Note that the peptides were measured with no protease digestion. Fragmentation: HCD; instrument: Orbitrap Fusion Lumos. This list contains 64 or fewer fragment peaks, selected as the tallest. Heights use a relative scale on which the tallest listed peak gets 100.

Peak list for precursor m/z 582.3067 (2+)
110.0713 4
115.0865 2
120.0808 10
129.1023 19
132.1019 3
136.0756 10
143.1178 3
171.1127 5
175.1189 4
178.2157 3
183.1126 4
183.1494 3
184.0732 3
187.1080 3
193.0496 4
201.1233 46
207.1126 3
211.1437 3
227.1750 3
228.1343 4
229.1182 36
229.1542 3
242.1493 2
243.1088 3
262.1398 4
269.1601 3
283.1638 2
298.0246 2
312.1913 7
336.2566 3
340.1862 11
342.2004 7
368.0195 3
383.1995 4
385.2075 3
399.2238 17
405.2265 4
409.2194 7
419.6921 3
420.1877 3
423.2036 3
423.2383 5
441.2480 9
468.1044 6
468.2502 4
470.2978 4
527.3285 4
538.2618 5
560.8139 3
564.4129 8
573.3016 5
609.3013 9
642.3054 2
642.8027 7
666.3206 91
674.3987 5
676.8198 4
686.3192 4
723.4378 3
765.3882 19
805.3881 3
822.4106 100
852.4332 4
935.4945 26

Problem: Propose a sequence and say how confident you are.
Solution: DLLGVGAEYAR - almost certain, 99%

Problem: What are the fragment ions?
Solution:
m/z 822.4106: y8
m/z 666.3206: y6
m/z 201.1233: a2
m/z 229.1182: b2
m/z 935.4945: y9
m/z 765.3882: y7
m/z 399.2238: b4
m/z 136.0756: Imm-Y
m/z 609.3013: y5
m/z 342.2004: b3
m/z 409.2194: y3
m/z 538.2618: y4
m/z 171.1127: internal LG
m/z 573.3016: parent-H2O^2+
m/z 468.2502: y9^2+
m/z 383.1995: y7^2+
m/z 175.1189: y1
m/z 228.1343: internal VGA
m/z 227.1750: internal LL
m/z 143.1178: internal LG-CO
m/z 805.3881: y8-NH3

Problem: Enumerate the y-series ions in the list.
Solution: y1, y3, y4, y5, y6, y7, y8 and y9.

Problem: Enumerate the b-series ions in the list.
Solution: b2, b3 and b4.

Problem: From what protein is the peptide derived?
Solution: MAU2 chromatid cohesion factor homolog (MAU2, Q9Y6X3), residues 166 to 176.